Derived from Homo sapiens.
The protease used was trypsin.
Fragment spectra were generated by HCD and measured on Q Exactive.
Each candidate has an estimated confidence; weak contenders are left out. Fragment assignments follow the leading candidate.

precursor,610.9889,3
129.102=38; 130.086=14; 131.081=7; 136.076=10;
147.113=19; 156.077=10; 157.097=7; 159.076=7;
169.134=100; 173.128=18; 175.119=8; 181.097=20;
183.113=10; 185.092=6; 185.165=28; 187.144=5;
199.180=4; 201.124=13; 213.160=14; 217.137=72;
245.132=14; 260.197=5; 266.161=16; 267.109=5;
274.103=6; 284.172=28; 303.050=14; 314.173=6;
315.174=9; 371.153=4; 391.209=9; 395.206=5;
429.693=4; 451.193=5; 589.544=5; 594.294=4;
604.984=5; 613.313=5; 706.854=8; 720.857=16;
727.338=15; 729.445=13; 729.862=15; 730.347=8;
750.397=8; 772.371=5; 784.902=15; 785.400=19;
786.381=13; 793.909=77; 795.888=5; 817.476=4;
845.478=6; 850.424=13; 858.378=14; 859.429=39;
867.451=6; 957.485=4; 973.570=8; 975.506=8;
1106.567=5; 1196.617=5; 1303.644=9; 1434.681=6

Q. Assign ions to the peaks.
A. 129.102 [y1-H2O], 130.086 [y1-NH3], 147.113 [y1], 217.137 [a2], 245.132 [b2], 266.161 [y2-H2O], 267.109 [internal EH], 284.172 [y2], 391.209 [internal SFR], 395.206 [y3-H2O], 429.693 [y7^2], 594.294 [y5-H2O], 604.984 [precursor-H2O^3], 727.338 [y6], 750.397 [y12^2], 784.902 [y13-H2O^2], 785.400 [y13-NH3^2], 793.909 [y13^2], 817.476 [a7], 845.478 [b7], 850.424 [y14-H2O^2], 858.378 [y7], 859.429 [y14^2], 973.570 [b8], 1196.617 [y10]

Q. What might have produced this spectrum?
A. LMSFRPIKMDAQEHK - near certain